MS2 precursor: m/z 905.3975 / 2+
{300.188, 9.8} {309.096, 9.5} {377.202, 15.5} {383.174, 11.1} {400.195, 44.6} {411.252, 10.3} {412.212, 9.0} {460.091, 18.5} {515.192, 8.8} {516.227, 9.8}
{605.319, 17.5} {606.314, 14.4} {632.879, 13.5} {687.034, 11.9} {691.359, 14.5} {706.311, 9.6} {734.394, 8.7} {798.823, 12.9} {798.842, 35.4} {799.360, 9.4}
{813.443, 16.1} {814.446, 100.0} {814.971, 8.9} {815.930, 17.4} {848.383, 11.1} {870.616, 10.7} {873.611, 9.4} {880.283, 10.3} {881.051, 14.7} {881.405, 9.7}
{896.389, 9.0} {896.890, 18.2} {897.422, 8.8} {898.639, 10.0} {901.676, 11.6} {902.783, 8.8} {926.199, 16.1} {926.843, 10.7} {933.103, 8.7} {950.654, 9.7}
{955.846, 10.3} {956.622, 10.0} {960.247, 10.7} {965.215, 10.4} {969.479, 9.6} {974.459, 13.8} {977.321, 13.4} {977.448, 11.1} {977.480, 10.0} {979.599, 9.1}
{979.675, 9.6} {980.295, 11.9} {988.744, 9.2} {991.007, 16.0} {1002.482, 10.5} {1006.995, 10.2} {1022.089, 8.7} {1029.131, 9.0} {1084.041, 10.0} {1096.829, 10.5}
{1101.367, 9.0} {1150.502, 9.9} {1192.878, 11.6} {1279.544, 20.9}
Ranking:
1. VNWMEDSDVEDLTKE, good, 90%
Precursor mass error: +1.6 ppm; Backbone bonds with an ion: 6 of 14; From protein: Legumain (Lgmn, O89017); Neutral mass: 1808.780 Da
Identified fragments:
377.202 y3
383.174 b3-NH3
400.195 b3
605.319 y5
798.842 y13(2+)
896.389 prec-H2O(2+)
896.890 prec-NH3(2+)
1150.502 y10
1279.544 y11

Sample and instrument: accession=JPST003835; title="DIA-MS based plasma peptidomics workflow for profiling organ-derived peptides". The specimen is from Mus musculus. Sample conditions: material: kidney; extract: endogenous peptide extract. The experiment did not involve protease digestion of the sample. Instrument of acquisition: timsTOF HT.